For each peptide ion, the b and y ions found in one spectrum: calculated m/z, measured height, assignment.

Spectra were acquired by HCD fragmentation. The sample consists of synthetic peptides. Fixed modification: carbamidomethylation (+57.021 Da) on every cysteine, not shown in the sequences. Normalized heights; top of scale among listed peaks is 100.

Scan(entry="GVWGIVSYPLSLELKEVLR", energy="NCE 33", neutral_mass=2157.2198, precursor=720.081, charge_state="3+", peaks={157.097: (6, "b2"), 175.119: (17, "y1"), 288.203: (6, "y2"), 343.176: (7, "b3"), 387.271: (3, "y3"), 400.198: (31, "b4"), 513.282: (9, "b5"), 516.314: (8, "y4"), 543.830: (8, "y9^2"), 644.409: (8, "y5"), 648.898: (100, "y11^2"), 730.430: (32, "y12^2"), 757.493: (13, "y6"), 773.946: (29, "y13^2"), 823.480: (30, "y14^2"), 886.536: (18, "y7"), 908.533: (13, "y16^2"), 999.620: (11, "y8"), 1086.652: (25, "y9"), 1199.736: (7, "y10"), 1296.789: (50, "y11"), 1546.884: (3, "y13")})

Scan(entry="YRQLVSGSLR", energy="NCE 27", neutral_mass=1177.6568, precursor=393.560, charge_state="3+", peaks={175.119: (5, "y1"), 188.121: (1, "y3^2"), 216.632: (1, "y4^2"), 224.619: (4, "b3^2"), 260.148: (4, "y5^2"), 281.161: (3, "b4^2"), 288.203: (2, "y2"), 320.172: (4, "b2"), 330.695: (1, "b5^2"), 366.224: (1, "y7^2"), 374.211: (1, "b6^2"), 375.235: (7, "y3"), 432.257: (20, "y4"), 448.230: (29, "b3"), 508.304: (1, "y9^2"), 519.289: (100, "y5"), 561.314: (56, "b4"), 618.357: (7, "y6"), 660.383: (9, "b5"), 731.441: (1, "y7"), 747.415: (1, "b6")})

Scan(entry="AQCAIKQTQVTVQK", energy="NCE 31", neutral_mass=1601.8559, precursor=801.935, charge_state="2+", peaks={147.113: (46, "y1"), 200.103: (57, "b2"), 275.171: (66, "y2"), 360.134: (46, "b3"), 374.240: (53, "y3"), 431.171: (75, "b4"), 475.287: (65, "y4"), 515.261: (14, "b9^2"), 544.255: (47, "b5"), 564.795: (14, "b10^2"), 574.356: (17, "y5"), 615.319: (24, "b11^2"), 702.387: (69, "y12^2"), 766.417: (7, "y13^2"), 800.408: (26, "b7"), 803.462: (32, "y7"), 901.456: (22, "b8"), 931.521: (47, "y8"), 1029.515: (23, "b9"), 1059.616: (100, "y9"), 1128.583: (23, "b10"), 1172.700: (39, "y10"), 1229.631: (17, "b11"), 1243.737: (29, "y11"), 1328.699: (23, "b12"), 1403.767: (24, "y12")})

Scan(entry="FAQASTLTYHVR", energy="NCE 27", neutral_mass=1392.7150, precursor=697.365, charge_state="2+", peaks={175.119: (14, "y1"), 219.113: (28, "b2"), 274.187: (12, "y2"), 347.171: (64, "b3"), 394.724: (1, "y6^2"), 411.246: (25, "y3"), 418.208: (30, "b4"), 445.248: (1, "y7^2"), 488.764: (4, "y8^2"), 505.241: (7, "b5"), 524.283: (7, "y9^2"), 574.310: (30, "y4"), 588.312: (46, "y10^2"), 623.831: (28, "y11^2"), 675.357: (55, "y5"), 719.372: (3, "b7"), 788.441: (38, "y6"), 820.420: (2, "b8"), 889.489: (48, "y7"), 976.521: (100, "y8"), 983.483: (1, "b9"), 1047.558: (85, "y9"), 1120.542: (4, "b10"), 1175.617: (16, "y10"), 1219.611: (4, "b11"), 1246.654: (2, "y11")})

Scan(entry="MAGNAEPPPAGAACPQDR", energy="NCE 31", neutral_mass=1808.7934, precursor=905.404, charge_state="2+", peaks={203.085: (5, "b2"), 374.149: (5, "b4"), 445.186: (4, "b5"), 515.257: (10, "y4"), 521.740: (12, "y10^2"), 570.267: (56, "y11^2"), 574.229: (4, "b6"), 618.793: (57, "y12^2"), 675.288: (6, "y5"), 746.325: (7, "y6"), 874.384: (8, "y8"), 945.421: (4, "y9"), 1042.474: (19, "y10"), 1139.526: (20, "y11"), 1236.579: (100, "y12"), 1365.622: (4, "y13"), 1436.659: (4, "y14")})

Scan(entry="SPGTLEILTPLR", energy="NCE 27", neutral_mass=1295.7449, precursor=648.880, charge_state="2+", peaks={175.119: (7, "y1"), 185.092: (18, "b2"), 242.114: (13, "b3"), 288.203: (1, "y2"), 343.161: (33, "b4"), 385.256: (42, "y3"), 456.245: (25, "b5"), 486.303: (64, "y4"), 585.288: (25, "b6"), 599.388: (65, "y5"), 605.364: (58, "y11^2"), 698.372: (21, "b7"), 712.472: (61, "y6"), 811.456: (18, "b8"), 841.514: (100, "y7"), 912.504: (8, "b9"), 954.598: (68, "y8"), 1055.646: (18, "y9"), 1112.667: (45, "y10"), 1122.641: (1, "b11")})

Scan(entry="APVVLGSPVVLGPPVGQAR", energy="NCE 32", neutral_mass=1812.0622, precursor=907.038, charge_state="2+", peaks={169.097: (32, "b2"), 175.119: (17, "y1"), 268.166: (60, "b3"), 367.234: (56, "b4"), 480.318: (15, "b5"), 537.340: (10, "b6"), 624.372: (13, "b7"), 724.410: (28, "y7"), 781.432: (46, "y8"), 894.516: (22, "y9"), 993.584: (18, "y10"), 1092.652: (7, "y11"), 1189.705: (100, "y12"), 1276.737: (25, "y13"), 1333.759: (77, "y14"), 1446.843: (34, "y15"), 1545.911: (11, "y16")})